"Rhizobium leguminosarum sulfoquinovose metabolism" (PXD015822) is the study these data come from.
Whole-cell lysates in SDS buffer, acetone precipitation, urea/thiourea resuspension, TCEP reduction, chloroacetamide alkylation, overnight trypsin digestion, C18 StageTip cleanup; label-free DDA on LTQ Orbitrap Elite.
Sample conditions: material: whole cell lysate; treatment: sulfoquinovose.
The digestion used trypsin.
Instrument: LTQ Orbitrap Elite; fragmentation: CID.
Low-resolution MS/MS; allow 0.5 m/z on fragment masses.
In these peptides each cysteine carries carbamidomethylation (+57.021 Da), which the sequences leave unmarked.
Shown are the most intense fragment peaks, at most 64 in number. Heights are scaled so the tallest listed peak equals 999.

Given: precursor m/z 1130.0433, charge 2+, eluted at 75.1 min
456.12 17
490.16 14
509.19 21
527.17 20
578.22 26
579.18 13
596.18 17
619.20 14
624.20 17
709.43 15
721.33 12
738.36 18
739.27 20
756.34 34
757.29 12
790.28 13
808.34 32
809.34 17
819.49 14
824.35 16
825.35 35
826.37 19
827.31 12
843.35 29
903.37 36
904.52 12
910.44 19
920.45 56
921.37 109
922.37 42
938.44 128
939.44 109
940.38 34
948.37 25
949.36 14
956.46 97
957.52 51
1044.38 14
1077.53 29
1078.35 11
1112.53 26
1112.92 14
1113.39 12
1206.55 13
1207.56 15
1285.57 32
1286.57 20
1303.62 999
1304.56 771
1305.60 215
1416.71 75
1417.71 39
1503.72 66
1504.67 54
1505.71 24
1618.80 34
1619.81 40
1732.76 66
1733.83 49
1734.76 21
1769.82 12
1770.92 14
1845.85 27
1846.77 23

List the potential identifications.
AGATLLNDSIPEEEEAETELK [99%]

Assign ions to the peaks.
948.37 → y8
1077.53 → y9
1303.62 → y11
1416.71 → y12
1503.72 → y13
1618.80 → y14
1732.76 → y15
1845.85 → y16
756.34 → b8
843.35 → b9
956.46 → b10
1769.82 → b17
1285.57 → y11-H2O
509.19 → b6-H2O
738.36 → b8-H2O
739.27 → b8-NH3
825.35 → b9-H2O
938.44 → b10-H2O
757.29 → b8+i
949.36 → y8+i
957.52 → b10+i
1078.35 → y9+i
1304.56 → y11+i
1417.71 → y12+i
1504.67 → y13+i
1619.81 → y14+i
1733.83 → y15+i
1770.92 → b17+i
1846.77 → y16+i

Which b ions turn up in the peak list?
b8, b9, b10 and b17.

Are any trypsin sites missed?
None were missed.

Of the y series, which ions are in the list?
y8, y9, y11, y12, y13, y14, y15 and y16.

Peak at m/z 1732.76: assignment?
The ion observed at m/z 1732.76 is y15. It represents the last 15 residues (NDSIPEEEEAETELK), charge 1+.